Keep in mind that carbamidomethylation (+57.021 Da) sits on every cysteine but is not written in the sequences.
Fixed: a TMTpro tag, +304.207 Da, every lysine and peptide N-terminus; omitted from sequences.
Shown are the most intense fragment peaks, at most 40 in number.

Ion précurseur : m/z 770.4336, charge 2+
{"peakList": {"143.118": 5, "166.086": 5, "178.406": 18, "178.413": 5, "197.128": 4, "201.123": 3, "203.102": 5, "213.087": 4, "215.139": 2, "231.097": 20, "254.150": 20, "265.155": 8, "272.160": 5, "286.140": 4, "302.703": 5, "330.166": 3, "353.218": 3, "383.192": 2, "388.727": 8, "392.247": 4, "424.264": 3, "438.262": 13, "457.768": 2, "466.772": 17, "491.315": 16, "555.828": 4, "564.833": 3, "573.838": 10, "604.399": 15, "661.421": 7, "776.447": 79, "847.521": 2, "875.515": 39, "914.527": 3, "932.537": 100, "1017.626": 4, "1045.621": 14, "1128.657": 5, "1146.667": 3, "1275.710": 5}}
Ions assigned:
- y1, 166.09
- y2, 265.16
- b1, 392.25
- b2, 491.32
- b3, 604.40
- b4, 661.42
- b5, 776.45
- b6, 875.52
- b7, 932.54
- b8, 1045.62
- b9, 1146.67
- b10, 1275.71
- b7-H2O, 914.53
- b9-H2O, 1128.66
- a6, 847.52
- a8, 1017.63
- IT-H2O internal, 197.13
- TE-CO internal, 203.10
- TE-H2O internal, 213.09
- IT internal, 215.14
- TE internal, 231.10
- GIT-H2O internal, 254.15
- GIT internal, 272.16
- LGD internal, 286.14
- TEV internal, 330.17
First choice: SVLGDVGITEVF
Posterior probability: 0.99
Mods: only the fixed ones; Formula: C64[13C]7H115N13[15N]2O22; Mass error: +0.6 ppm; Cleavages seen: 11 of 11; Organism: Bos taurus; Neutral mass: 1538.853 Da; Termini: one end was not made by the enzyme

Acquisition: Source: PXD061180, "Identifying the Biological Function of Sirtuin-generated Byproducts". The biological material was derived from Homo sapiens. Sample details: strain: HCT116; material: cell lysate; extract: soluble fraction after 48-58 °C heat gradient; multiplexed treatments: water control, O-acetyl-ADP-ribose, ADP-ribose, nicotinamide, NAD, AMP (1 mM each). Digestion of the proteins employed trypsin. Instrument and fragmentation method: Orbitrap Fusion Lumos, HCD.